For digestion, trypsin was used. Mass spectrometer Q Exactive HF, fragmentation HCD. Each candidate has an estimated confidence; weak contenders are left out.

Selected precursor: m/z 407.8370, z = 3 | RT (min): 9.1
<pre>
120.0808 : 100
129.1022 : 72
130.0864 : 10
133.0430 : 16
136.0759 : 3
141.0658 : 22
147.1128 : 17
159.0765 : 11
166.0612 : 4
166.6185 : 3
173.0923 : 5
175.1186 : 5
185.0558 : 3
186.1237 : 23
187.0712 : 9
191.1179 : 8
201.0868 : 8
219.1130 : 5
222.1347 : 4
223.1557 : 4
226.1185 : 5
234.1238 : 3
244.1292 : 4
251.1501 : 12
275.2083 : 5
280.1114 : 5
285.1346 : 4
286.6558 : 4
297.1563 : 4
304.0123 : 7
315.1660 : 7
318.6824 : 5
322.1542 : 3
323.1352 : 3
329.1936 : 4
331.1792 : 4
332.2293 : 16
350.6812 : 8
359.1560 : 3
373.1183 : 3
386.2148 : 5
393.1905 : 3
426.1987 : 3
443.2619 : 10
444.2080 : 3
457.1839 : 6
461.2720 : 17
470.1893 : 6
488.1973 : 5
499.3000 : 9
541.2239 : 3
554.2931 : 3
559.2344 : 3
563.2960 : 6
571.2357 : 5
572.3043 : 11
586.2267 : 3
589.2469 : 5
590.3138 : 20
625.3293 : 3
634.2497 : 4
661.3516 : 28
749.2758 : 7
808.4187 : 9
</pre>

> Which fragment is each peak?
120.0808: immonium F; 175.1186: y1; 285.1346: b2; 322.1542: y2; 329.1936: y3-CH4SO; 393.1905: y3; 457.1839: b4; 586.2267: b5

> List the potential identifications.
HFGDEDQAM[+15.9949]R, probability 0.98